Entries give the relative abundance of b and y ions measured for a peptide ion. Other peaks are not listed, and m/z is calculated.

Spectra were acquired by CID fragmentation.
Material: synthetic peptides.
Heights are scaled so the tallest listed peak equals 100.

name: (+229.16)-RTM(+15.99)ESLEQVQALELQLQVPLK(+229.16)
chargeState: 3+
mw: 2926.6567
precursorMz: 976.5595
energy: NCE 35
# m/z,Intensity,assignment
343.244,2,y4^2
376.276,13,y1
386.271,1,b1
489.360,3,y2
546.781,1,b7^2
586.413,50,y3
610.811,1,b8^2
685.481,14,y4
724.374,2,b10^2
740.969,12,y11^2
759.893,4,b11^2
763.397,3,b4
804.998,2,y12^2
813.540,15,y5
816.435,9,b12^2
850.429,4,b5
880.956,15,b13^2
918.561,5,y14^2
926.624,16,y6
937.498,15,b14^2
963.513,2,b6
1001.527,17,b15^2
1039.625,3,y16^2
1054.682,5,y7
1058.069,25,b16^2
1122.099,24,b17^2
1147.662,1,y18^2
1167.766,6,y8
1171.633,100,b18^2
1220.614,3,b8
1276.701,1,b20^2
1296.809,3,y9
1319.683,2,b9
1409.893,3,y10
1447.741,2,b10
1480.930,4,y11
1518.778,1,b11
1608.989,3,y12
1631.862,2,b12
1760.905,2,b13

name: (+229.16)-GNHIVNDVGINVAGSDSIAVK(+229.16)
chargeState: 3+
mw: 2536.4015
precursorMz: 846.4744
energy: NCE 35
# m/z,Intensity,assignment
287.192,1,b1
326.192,2,b4^2
330.236,1,y4^2
373.752,1,y5^2
375.727,5,b5^2
376.276,51,y1
401.235,1,b2
432.748,2,b6^2
474.782,5,y7^2
475.344,32,y2
490.262,19,b7^2
503.293,3,y8^2
538.294,5,b3
538.811,3,y9^2
539.796,18,b8^2
546.381,64,y3
568.307,35,b9^2
588.345,4,y10^2
624.849,23,b10^2
645.367,4,y11^2
651.378,11,b4
659.465,23,y4
681.870,69,b11^2
701.909,8,y12^2
730.420,7,y13^2
731.404,77,b12^2
746.497,29,y5
750.446,13,b5
766.923,57,b13^2
779.954,9,y14^2
795.433,37,b14^2
861.524,19,y6
864.489,8,b6
894.489,6,y16^2
896.463,29,b16^2
939.979,35,b17^2
944.023,2,y17^2
948.556,18,y7
979.516,19,b7
996.521,54,b18^2
1000.565,4,y18^2
1005.578,63,y8
1032.040,94,b19^2
1069.094,3,y19^2
1076.615,57,y9
1078.584,24,b8
1081.574,100,b20^2
1126.116,3,y20^2
1135.606,7,b9
1175.683,9,y10
1248.690,13,b10
1289.726,12,y11
1362.733,5,b11
1402.810,1,y12
1459.832,5,y13
1461.801,6,b12
1532.838,2,b13

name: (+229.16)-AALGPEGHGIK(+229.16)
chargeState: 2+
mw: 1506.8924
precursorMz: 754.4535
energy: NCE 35
# m/z,Intensity,assignment
301.207,35,b1
372.244,66,b2
376.276,40,y1
481.766,18,b8^2
483.782,5,y7^2
485.328,67,b3
489.360,11,y2
510.277,8,b9^2
512.293,10,y8^2
542.350,55,b4
546.381,66,y3
566.819,4,b10^2
568.835,9,y9^2
604.353,19,y10^2
639.403,3,b5
683.440,22,y4
768.445,33,b6
825.467,17,b7
869.504,5,y6
962.526,30,b8
966.557,68,y7
1019.547,16,b9
1023.578,100,y8
1132.631,33,b10
1136.662,31,y9
1207.700,25,y10

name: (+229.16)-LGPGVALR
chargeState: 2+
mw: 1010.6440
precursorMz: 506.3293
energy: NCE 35
# m/z,Intensity,assignment
175.119,31,y1
229.658,6,y4^2
288.203,3,y2
343.254,41,b1
359.240,5,y3
400.276,27,b2
458.309,3,y4
515.330,2,y5
554.350,15,b4
612.383,31,y6
653.418,54,b5
669.404,100,y7
724.456,88,b6
837.540,58,b7

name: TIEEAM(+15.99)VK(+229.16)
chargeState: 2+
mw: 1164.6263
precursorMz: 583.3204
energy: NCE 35
# m/z,Intensity,assignment
215.139,8,b2
344.182,7,b3
347.212,4,y4^2
376.276,100,y1
411.733,2,y5^2
473.224,12,b4
475.344,48,y2
476.255,57,y6^2
532.797,4,y7^2
544.261,16,b5
622.380,42,y3
691.297,16,b6
693.417,29,y4
790.365,39,b7
822.459,25,y5
951.502,19,y6

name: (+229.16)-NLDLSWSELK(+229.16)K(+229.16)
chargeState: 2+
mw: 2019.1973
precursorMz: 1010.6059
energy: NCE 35
# m/z,Intensity,assignment
344.213,9,b1
376.276,20,y1
457.297,10,b2
531.850,3,y5^2
572.324,100,b3
624.889,5,y6^2
668.405,4,y7^2
685.408,30,b4
724.948,45,y8^2
733.534,24,y2
772.440,24,b5
782.461,13,y9^2
822.972,28,b10^2
839.003,6,y10^2
846.618,40,y3
958.520,12,b6
975.660,20,y4
1045.552,12,b7
1062.692,44,y5
1174.594,25,b8
1248.772,32,y6
1287.678,11,b9
1335.804,45,y7
1448.888,79,y8
1563.915,15,y9
1644.936,22,b10
1676.999,5,y10

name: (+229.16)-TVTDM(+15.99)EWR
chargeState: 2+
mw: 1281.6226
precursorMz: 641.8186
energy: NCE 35
# m/z,Intensity,assignment
331.218,8,b1
361.198,100,y2
430.286,9,b2
490.241,2,y3
531.334,10,b3
646.361,53,b4
752.303,2,y5
793.396,5,b5
853.351,7,y6
922.439,62,b6
952.419,5,y7
1108.518,8,b7